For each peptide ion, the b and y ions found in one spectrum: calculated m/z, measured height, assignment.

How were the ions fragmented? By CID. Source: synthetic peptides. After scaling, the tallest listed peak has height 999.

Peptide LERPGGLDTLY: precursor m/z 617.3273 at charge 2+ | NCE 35
m/z 182.081, intensità 30 <y1>
m/z 243.134, intensità 20 <b2>
m/z 295.165, intensità 50 <y2>
m/z 396.213, intensità 10 <y3>
m/z 399.235, intensità 100 <b3>
m/z 419.725, intensità 10 <b8 2+>
m/z 470.248, intensità 130 <b9 2+>
m/z 526.790, intensità 999 <b10 2+>
m/z 610.331, intensità 10 <b6>
m/z 723.415, intensità 50 <b7>
m/z 835.420, intensità 100 <y8>
m/z 838.442, intensità 80 <b8>
m/z 939.489, intensità 140 <b9>
m/z 991.521, intensità 50 <y9>
m/z 1052.573, intensità 160 <b10>

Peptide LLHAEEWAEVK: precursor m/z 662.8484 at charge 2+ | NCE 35
m/z 246.181, intensità 30 <y2>
m/z 347.182, intensità 10 <b6 2+>
m/z 364.234, intensità 70 <b3>
m/z 375.224, intensità 10 <y3>
m/z 435.271, intensità 50 <b4>
m/z 446.261, intensità 20 <y4>
m/z 475.740, intensità 10 <b8 2+>
m/z 549.764, intensità 999 <y9 2+>
m/z 564.314, intensità 50 <b5>
m/z 589.796, intensità 30 <b10 2+>
m/z 606.306, intensità 70 <y10 2+>
m/z 632.340, intensità 60 <y5>
m/z 693.357, intensità 40 <b6>
m/z 761.383, intensità 70 <y6>
m/z 879.436, intensità 60 <b7>
m/z 890.425, intensità 140 <y7>
m/z 950.473, intensità 30 <b8>
m/z 961.463, intensità 220 <y8>
m/z 1079.516, intensità 100 <b9>
m/z 1098.521, intensità 70 <y9>
m/z 1178.584, intensità 40 <b10>

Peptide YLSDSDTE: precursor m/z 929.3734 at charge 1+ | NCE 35
m/z 277.155, intensità 20 <b2>
m/z 364.135, intensità 50 <y3>
m/z 451.167, intensità 60 <y4>
m/z 479.214, intensità 130 <b4>
m/z 566.194, intensità 320 <y5>
m/z 653.226, intensità 400 <y6>
m/z 681.273, intensità 759 <b6>
m/z 766.310, intensità 40 <y7>
m/z 782.320, intensità 999 <b7>

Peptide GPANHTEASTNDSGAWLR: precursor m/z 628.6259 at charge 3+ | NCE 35
m/z 288.203, intensità 111 <y2>
m/z 345.190, intensità 28 <y6 2+>
m/z 389.678, intensità 28 <b8 2+>
m/z 433.194, intensità 83 <b9 2+>
m/z 459.725, intensità 83 <y8 2+>
m/z 474.282, intensità 527 <y3>
m/z 483.717, intensità 111 <b10 2+>
m/z 510.249, intensità 222 <y9 2+>
m/z 540.739, intensità 305 <b11 2+>
m/z 545.319, intensità 305 <y4>
m/z 553.765, intensità 83 <y10 2+>
m/z 578.268, intensità 28 <b6>
m/z 589.283, intensità 389 <y11 2+>
m/z 598.252, intensità 999 <b12 2+>
m/z 602.341, intensità 749 <y5>
m/z 641.768, intensità 194 <b13 2+>
m/z 653.805, intensità 55 <y12 2+>
m/z 670.279, intensità 139 <b14 2+>
m/z 689.373, intensità 721 <y6>
m/z 704.329, intensità 55 <y13 2+>
m/z 705.798, intensità 222 <b15 2+>
m/z 707.311, intensità 111 <b7>
m/z 772.858, intensità 55 <y14 2+>
m/z 778.348, intensità 278 <b8>
m/z 798.837, intensità 139 <b16 2+>
m/z 804.400, intensità 472 <y7>
m/z 829.880, intensità 55 <y15 2+>
m/z 855.379, intensità 194 <b17 2+>
m/z 865.380, intensità 222 <b9>
m/z 918.443, intensità 361 <y8>
m/z 966.428, intensità 111 <b10>
m/z 1019.490, intensità 55 <y9>

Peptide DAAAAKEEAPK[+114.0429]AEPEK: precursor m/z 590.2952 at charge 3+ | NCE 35
m/z 187.071, intensità 50 <b2>
m/z 258.108, intensità 90 <b3>
m/z 329.146, intensità 40 <b4>
m/z 373.208, intensità 100 <y3>
m/z 400.183, intensità 30 <b5>
m/z 429.204, intensità 10 <b9 2+>
m/z 456.743, intensità 999 <y7 2+>
m/z 492.261, intensità 150 <y8 2+>
m/z 502.251, intensità 30 <y4>
m/z 528.278, intensità 270 <b6>
m/z 573.288, intensità 70 <y5>
m/z 657.320, intensità 10 <b7>
m/z 685.352, intensità 80 <y11 2+>
m/z 698.839, intensità 10 <b13 2+>
m/z 720.870, intensità 400 <y12 2+>
m/z 747.365, intensità 20 <b14 2+>
m/z 756.389, intensità 350 <y13 2+>
m/z 786.363, intensità 70 <b8>
m/z 791.907, intensità 509 <y14 2+>
m/z 811.886, intensità 30 <b15 2+>
m/z 815.426, intensità 10 <y6>
m/z 857.400, intensità 260 <b9>
m/z 912.479, intensità 70 <y7>